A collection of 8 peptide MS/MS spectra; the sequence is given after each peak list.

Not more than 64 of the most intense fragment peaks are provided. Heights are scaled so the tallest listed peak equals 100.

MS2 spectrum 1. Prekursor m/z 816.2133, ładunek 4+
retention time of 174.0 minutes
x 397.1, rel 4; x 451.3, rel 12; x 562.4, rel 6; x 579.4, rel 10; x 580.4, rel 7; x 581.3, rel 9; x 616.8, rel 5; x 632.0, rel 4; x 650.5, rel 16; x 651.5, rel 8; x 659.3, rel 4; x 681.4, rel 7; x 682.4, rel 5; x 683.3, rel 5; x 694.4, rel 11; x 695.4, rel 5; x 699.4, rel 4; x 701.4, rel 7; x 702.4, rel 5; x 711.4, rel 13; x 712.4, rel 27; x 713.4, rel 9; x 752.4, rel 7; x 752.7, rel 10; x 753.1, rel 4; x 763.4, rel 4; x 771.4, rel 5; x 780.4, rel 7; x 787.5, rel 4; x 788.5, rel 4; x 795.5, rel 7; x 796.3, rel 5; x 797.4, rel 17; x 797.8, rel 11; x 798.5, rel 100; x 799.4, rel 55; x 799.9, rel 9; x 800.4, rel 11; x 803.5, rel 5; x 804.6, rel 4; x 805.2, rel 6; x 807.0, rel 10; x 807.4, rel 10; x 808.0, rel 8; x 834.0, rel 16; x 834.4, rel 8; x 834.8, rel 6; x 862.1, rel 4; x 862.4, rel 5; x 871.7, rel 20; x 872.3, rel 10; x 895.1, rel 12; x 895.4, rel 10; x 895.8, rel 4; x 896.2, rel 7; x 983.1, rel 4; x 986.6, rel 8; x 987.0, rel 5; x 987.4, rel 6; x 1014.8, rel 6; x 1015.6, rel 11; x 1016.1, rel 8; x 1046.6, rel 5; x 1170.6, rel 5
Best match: (itraq8)-SLDLDSIIAEVK(itraq8)AQYEDIAQK(itraq8)
Conf.: 90%
Alternatives: none close
Assigned peaks: 451.3 is y1 | 579.4 is y2 | 650.5 is y3 | 763.4 is y4 | 1170.6 is y7 | 1015.6 is y12^2+ | 581.3 is b8^2+ | 681.4 is b10^2+ | 1046.6 is b14^2+ | 651.5 is y3 13C

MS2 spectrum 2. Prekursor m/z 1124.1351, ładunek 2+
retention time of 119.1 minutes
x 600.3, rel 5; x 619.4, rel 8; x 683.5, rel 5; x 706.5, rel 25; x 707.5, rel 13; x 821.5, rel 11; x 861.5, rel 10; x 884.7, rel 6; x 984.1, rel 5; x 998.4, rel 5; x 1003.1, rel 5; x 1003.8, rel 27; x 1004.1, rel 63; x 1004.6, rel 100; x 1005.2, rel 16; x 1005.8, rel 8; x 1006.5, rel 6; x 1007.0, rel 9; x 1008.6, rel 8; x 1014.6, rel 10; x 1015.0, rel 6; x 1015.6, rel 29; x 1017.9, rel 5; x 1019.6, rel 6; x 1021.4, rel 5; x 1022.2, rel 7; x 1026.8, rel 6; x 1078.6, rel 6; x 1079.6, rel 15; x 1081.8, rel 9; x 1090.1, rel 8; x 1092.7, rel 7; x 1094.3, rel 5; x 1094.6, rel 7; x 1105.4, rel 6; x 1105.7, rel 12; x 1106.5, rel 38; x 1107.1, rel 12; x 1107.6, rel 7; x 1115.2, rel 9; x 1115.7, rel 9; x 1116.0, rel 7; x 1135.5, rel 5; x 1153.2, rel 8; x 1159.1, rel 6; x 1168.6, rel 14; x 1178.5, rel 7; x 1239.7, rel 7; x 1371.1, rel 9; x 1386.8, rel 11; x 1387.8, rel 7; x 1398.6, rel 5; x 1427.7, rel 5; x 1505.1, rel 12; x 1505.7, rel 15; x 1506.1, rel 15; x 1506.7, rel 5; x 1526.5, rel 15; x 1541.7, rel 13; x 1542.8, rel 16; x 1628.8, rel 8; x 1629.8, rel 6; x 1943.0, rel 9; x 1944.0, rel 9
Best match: (itraq8)-SLNNQFASFIDK(itraq8)VR
Conf.: 90%
Alternatives: none close
Assigned peaks: 706.5 is y3 | 821.5 is y4 | 1081.8 is y6 | 1168.6 is y7 | 1239.7 is y8 | 1386.8 is y9 | 1628.8 is y11 | 619.4 is b3 | 861.5 is b5 | 1008.6 is b6 | 1079.6 is b7 | 1541.7 is b11 | 1115.2 is prec-H2O^2+ | 707.5 is y3 13C | 1387.8 is y9 13C | 1629.8 is y11 13C

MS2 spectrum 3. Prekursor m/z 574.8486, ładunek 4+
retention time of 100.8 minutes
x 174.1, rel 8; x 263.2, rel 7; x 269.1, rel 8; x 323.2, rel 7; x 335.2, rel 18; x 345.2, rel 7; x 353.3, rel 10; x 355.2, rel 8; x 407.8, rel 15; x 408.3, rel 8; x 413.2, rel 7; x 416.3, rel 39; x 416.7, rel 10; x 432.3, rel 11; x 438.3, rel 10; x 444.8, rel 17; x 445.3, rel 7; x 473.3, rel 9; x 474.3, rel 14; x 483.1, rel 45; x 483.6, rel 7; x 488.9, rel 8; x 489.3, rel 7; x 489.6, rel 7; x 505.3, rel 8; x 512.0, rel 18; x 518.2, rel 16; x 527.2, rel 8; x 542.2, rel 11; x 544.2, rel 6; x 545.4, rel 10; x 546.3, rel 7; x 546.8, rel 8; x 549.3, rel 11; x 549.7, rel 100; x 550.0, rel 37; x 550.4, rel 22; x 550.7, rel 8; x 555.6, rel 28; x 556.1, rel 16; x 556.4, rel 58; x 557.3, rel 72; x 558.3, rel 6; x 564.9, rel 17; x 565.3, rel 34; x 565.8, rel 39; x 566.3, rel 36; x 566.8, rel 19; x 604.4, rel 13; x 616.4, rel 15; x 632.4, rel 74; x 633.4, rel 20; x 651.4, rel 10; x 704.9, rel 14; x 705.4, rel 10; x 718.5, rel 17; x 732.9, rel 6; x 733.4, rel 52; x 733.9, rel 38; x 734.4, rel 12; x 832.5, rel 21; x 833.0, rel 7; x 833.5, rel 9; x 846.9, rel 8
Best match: (itraq8)-SLVNLGGSK(itraq8)SISISVAR
Conf.: 99%
Alternatives: none close
Assigned peaks: 345.2 is y3 | 432.3 is y4 | 545.4 is y5 | 632.4 is y6 | 832.5 is y8 | 704.9 is y11^2+ | 733.9 is y12^2+ | 565.3 is y14^3+ | 505.3 is b2 | 604.4 is b3 | 718.5 is b4 | 732.9 is b9^2+ | 833.0 is b11^2+ | 633.4 is y6 13C

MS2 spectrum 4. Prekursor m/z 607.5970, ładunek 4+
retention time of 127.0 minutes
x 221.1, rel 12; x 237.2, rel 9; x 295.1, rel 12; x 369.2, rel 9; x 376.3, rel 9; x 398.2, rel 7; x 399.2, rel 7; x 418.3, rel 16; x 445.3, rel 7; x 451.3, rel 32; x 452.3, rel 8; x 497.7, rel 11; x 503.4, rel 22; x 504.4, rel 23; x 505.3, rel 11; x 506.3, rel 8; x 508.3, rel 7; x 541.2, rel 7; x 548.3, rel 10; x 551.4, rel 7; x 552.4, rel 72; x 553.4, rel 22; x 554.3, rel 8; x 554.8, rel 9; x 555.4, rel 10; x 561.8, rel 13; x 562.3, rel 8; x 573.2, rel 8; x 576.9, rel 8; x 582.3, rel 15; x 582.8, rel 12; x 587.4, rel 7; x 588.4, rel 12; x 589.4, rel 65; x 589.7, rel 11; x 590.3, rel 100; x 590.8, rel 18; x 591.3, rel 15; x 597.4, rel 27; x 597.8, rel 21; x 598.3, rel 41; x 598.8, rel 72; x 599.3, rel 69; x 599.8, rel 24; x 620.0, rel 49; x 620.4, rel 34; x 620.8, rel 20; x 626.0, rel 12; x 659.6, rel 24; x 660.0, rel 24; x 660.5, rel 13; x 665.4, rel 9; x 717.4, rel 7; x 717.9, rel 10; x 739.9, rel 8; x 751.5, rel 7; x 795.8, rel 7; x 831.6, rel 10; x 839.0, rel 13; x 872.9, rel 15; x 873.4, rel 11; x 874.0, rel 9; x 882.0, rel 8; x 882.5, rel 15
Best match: (itraq8)-ISVM(ox)GGEQAANVLATITK(itraq8)
Conf.: 90%
Alternatives: none close
Assigned peaks: 451.3 is y1 | 552.4 is y2 | 665.4 is y3 | 717.9 is y11^2+ | 839.0 is y14^2+ | 418.3 is b1 | 751.5 is b4 | 597.4 is b9^2+ | 831.6 is b14^2+ | 882.0 is b15^2+ | 452.3 is y1 13C | 553.4 is y2 13C

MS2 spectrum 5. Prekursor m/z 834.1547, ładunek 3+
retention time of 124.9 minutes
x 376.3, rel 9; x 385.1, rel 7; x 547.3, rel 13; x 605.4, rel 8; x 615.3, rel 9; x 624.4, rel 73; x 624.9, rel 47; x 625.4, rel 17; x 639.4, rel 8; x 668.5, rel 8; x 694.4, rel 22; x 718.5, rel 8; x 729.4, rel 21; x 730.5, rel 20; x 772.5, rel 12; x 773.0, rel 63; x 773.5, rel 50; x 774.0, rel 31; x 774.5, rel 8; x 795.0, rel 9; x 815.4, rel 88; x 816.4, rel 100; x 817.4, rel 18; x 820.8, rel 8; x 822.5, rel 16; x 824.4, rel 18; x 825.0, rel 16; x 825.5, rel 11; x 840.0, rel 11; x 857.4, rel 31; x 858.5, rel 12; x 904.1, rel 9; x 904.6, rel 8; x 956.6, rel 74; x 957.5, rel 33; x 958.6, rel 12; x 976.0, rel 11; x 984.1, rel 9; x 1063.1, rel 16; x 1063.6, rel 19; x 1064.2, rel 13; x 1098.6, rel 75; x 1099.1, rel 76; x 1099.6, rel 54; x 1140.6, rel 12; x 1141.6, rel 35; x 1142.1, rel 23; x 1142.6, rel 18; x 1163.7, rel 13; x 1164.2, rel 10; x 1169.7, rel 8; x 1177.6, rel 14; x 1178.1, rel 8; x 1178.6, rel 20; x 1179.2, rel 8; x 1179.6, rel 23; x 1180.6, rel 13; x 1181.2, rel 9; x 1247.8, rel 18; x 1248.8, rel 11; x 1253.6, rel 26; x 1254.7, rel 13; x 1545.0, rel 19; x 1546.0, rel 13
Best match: (itraq8)-AGNFYVPAEPK(itraq8)LAFVIR
Conf.: 99%
Alternatives: none close
Assigned peaks: 605.4 is y5 | 718.5 is y6 | 1247.8 is y8 | 624.4 is y8^2+ | 1545.0 is y11 | 773.0 is y11^2+ | 822.5 is y12^2+ | 904.1 is y13^2+ | 1063.6 is y16^2+ | 376.3 is b1 | 547.3 is b3 | 694.4 is b4 | 857.4 is b5 | 956.6 is b6 | 1253.6 is b9 | 984.1 is b13^2+ | 1163.7 is b16^2+ | 1098.6 is b15-H2O^2+ or b15-NH3^2+ | 858.5 is b5 13C | 957.5 is b6 13C | 1248.8 is y8 13C | 1254.7 is b9 13C | 1546.0 is y11 13C

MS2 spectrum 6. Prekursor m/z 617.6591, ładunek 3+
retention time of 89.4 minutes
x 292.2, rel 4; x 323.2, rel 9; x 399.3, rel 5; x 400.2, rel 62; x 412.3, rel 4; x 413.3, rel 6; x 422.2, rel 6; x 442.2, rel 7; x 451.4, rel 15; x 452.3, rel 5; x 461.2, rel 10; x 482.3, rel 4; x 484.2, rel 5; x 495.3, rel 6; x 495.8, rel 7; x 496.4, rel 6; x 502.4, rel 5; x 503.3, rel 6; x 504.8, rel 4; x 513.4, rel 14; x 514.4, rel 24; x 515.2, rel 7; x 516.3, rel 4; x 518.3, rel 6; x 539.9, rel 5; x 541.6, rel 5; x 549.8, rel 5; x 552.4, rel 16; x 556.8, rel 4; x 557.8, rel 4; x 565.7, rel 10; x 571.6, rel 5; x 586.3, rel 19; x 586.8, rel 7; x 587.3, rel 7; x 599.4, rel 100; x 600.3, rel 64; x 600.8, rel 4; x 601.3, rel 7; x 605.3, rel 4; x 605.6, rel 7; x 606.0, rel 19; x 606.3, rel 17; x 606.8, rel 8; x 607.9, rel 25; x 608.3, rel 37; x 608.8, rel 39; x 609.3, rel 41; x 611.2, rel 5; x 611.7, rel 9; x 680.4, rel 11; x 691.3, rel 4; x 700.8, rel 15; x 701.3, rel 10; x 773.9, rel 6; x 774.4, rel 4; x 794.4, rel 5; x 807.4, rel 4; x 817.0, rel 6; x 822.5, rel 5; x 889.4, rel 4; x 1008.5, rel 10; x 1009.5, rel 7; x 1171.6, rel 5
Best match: (itraq8)-TEAESWYQTK(itraq8)
Conf.: 90%
Alternatives: none close
Assigned peaks: 451.4 is y1 | 552.4 is y2 | 680.4 is y3 | 422.2 is y4^2+ | 606.3 is b3 | 822.5 is b5 | 1008.5 is b6 | 504.8 is b6^2+ | 1171.6 is b7 | 586.3 is b7^2+ | 700.8 is b9^2+ | 611.7 is prec-H2O^3+ | 452.3 is y1 13C | 1009.5 is b6 13C

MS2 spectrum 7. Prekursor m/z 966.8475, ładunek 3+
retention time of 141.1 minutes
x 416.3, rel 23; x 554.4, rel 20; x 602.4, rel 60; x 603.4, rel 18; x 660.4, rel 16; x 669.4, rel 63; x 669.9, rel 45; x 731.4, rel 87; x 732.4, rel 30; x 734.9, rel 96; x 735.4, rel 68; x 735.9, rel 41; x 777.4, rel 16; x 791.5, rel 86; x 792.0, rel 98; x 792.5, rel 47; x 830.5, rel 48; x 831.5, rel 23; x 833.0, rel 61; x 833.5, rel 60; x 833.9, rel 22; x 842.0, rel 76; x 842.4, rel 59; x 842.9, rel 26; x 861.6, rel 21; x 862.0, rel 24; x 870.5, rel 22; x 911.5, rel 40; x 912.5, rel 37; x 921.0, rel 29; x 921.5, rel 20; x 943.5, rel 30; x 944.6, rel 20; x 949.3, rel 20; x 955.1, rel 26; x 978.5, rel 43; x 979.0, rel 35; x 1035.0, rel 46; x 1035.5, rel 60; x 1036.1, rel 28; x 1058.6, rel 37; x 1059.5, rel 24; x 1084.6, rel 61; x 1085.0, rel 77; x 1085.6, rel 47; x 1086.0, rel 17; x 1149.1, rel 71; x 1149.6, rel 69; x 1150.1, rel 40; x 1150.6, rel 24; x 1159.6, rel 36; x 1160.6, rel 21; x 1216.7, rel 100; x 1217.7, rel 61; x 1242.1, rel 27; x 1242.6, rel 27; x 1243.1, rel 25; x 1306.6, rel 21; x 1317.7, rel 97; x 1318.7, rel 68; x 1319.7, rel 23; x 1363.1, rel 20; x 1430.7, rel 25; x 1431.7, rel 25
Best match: (itraq8)-LQVEHPVTEMITGTDLVEWQLR
Conf.: 99%
Alternatives: none close
Assigned peaks: 416.3 is y3 | 602.4 is y4 | 731.4 is y5 | 830.5 is y6 | 943.5 is y7 | 1058.6 is y8 | 1159.6 is y9 | 1216.7 is y10 | 1317.7 is y11 | 1430.7 is y12 | 911.5 is b5 | 554.4 is b7^2+ | 669.4 is b9^2+ | 734.9 is b10^2+ | 791.5 is b11^2+ | 842.0 is b12^2+ | 870.5 is b13^2+ | 921.0 is b14^2+ | 978.5 is b15^2+ | 1035.5 is b16^2+ | 1085.0 is b17^2+ | 1149.1 is b18^2+ | 1242.1 is b19^2+ | 1306.6 is b20^2+ | 1363.1 is b21^2+ | 861.6 is b13-H2O^2+ | 603.4 is y4 13C | 732.4 is y5 13C | 831.5 is y6 13C | 944.6 is y7 13C | 1059.5 is y8 13C | 1160.6 is y9 13C | 1217.7 is y10 13C | 1318.7 is y11 13C | 1431.7 is y12 13C

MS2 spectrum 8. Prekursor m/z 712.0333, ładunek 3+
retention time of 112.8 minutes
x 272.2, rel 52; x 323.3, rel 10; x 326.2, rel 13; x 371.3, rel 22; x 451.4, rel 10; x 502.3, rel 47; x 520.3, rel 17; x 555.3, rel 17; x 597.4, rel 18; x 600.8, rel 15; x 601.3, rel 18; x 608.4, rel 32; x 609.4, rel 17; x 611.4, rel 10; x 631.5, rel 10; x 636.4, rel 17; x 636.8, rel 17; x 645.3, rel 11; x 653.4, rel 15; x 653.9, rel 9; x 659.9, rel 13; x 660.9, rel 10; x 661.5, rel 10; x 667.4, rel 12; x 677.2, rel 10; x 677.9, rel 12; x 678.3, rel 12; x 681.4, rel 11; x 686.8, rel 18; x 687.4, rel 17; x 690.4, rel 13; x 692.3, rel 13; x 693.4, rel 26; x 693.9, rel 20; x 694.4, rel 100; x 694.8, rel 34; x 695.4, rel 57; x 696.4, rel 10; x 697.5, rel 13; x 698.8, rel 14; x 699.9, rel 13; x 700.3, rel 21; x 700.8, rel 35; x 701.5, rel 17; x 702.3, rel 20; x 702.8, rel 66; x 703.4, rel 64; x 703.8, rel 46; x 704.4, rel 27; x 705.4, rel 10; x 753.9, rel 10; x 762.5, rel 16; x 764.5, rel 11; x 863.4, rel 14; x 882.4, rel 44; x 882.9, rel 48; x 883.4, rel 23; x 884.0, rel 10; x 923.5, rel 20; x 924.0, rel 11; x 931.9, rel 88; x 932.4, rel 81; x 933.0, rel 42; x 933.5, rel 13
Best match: (itraq8)-INVYYNEATGGNYVPR
Conf.: 90%
Alternatives: none close
Assigned peaks: 272.2 is y2 | 371.3 is y3 | 762.5 is y7 | 863.4 is y8 | 631.5 is b3 | 636.4 is b8^2+ | 686.8 is b9^2+ | 882.9 is b13^2+ | 931.9 is b14^2+

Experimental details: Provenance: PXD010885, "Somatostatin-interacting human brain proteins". Sample: Homo sapiens. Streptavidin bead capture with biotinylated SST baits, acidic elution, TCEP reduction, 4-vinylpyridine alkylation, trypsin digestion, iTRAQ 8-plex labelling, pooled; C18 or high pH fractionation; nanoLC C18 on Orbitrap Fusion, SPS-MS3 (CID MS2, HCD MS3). Sample conditions: material: brain frontal lobe extract; clinical group: non-dementia postmortem; extract: streptavidin affinity capture eluate with biotinylated somatostatin peptide baits; mixed baits: SST28, SST14, SST14Δ7–10 control. Proteolysis: trypsin. Recorded with CID fragmentation (instrument: Orbitrap Fusion ETD). MS2 resolution: low (0.5 m/z tolerance).